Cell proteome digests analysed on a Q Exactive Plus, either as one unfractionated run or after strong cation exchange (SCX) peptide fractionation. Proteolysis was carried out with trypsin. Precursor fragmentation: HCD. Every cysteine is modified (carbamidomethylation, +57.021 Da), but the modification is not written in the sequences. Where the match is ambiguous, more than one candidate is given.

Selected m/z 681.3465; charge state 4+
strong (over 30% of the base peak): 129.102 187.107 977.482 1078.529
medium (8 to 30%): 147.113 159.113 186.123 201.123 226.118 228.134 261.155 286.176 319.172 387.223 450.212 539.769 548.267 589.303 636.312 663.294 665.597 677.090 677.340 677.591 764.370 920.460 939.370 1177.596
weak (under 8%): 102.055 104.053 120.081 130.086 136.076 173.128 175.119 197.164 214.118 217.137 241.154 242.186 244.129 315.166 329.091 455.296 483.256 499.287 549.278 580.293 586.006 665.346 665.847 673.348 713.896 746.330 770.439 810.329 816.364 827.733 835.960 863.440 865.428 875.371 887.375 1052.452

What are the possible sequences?
KLNVTEQEKIDKLMIEM(+15.99)DGTENK
Probability correct: 0.99
Other contenders: none in contention

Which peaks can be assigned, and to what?
129.102 is y1-H2O, 261.155 is y2, 147.113 is y1, 665.597 is p-CH4SO++++ M+1, 548.267 is y5, 663.294 is y6, 939.370 is y8, 677.591 is p-NH3++++ M+2, 677.340 is p-NH3++++ M+1, 677.090 is p-NH3++++, 102.055 is immonium E, 665.847 is p-CH4SO++++ M+2, 244.129 is y2-NH3, 835.960 is b14++, 810.329 is y7, 665.346 is p-CH4SO++++, 130.086 is y1-NH3, 865.428 is y22+++, 1052.452 is y9, 875.371 is y8-CH4SO, 827.733 is y21+++, 104.053 is immonium M, 770.439 is b13++, 242.186 is b2, 746.330 is y7-CH4SO, 713.896 is b12++, 455.296 is b4

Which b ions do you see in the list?
b2, b4, b12, b13 and b14.